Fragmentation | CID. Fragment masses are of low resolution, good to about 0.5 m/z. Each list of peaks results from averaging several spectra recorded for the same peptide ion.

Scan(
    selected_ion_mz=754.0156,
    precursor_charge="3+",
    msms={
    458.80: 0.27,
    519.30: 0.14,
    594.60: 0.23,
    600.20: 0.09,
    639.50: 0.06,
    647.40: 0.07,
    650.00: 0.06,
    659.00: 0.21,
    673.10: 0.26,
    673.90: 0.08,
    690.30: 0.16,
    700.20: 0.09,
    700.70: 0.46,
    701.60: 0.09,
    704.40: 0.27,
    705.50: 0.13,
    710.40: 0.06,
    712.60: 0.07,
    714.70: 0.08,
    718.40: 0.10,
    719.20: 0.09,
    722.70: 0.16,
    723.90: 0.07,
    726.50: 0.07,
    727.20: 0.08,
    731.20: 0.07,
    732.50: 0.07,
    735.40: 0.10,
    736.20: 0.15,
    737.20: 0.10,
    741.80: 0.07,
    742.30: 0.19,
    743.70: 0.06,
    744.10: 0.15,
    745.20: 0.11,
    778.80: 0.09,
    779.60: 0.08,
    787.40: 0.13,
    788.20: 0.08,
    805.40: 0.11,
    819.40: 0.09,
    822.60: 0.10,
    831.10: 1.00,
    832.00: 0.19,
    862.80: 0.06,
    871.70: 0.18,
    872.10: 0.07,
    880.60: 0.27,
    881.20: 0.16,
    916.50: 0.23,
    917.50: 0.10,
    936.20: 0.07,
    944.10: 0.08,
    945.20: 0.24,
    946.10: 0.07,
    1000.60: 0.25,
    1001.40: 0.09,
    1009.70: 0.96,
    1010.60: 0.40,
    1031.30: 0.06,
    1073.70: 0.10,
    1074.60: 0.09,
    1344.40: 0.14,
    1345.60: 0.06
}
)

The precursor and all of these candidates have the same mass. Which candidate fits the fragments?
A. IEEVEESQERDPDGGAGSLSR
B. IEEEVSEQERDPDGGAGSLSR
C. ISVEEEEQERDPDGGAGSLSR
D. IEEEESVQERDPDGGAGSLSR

Option B. b and y ions matched in the spectrum: 20 for A, 22 for B, 17 for C and 19 for D.

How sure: 99%
Fragment matches: {"519.30": "y5", "647.40": "y7", "704.40": "y8", "819.40": "y9", "916.50": "y10", "458.80": "y10 2+", "1031.30": "y11", "594.60": "y12 2+", "659.00": "y13 2+", "787.40": "y15 2+", "831.10": "y16 2+", "880.60": "y17 2+", "945.20": "y18 2+", "1009.70": "y19 2+", "600.20": "b5", "673.10": "b11 2+", "650.00": "y13-H2O 2+", "871.70": "b16 2+ or y17-H2O 2+", "705.50": "y8 iso1", "917.50": "y10 iso1"}